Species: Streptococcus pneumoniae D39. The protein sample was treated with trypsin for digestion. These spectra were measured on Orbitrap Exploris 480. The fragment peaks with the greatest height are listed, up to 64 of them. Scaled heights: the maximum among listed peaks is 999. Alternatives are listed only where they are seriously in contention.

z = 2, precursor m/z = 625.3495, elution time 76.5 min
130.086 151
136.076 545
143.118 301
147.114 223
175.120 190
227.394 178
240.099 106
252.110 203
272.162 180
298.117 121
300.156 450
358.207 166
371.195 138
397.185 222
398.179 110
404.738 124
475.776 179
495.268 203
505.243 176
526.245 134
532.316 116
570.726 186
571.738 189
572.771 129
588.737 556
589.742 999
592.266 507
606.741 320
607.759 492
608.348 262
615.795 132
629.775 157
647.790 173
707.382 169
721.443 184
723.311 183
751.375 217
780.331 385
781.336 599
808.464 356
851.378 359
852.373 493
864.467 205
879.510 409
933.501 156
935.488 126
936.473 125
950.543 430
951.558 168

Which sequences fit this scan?
ADIAASLLHNPK (0.99)

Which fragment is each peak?
m/z 300.156: b3
m/z 950.543: y9
m/z 879.510: y8
m/z 808.464: y7
m/z 608.348: y5
m/z 147.114: y1
m/z 495.268: y4
m/z 721.443: y6
m/z 272.162: a3
m/z 475.776: y9++
m/z 358.207: y3
m/z 933.501: y9-NH3
m/z 130.086: y1-NH3
m/z 371.195: b4
m/z 404.738: y7++
m/z 532.316: y10++

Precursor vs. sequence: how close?
Computed m/z 625.3486, giving +1.4 ppm error.

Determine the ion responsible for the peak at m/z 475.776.
The peak at m/z 475.776 comes from y9++, that is, the last 9 residues (AASLLHNPK), charge 2+.

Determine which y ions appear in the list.
y1, y3, y4, y5, y6, y7, y8, y9 and y10.

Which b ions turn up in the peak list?
b3 and b4.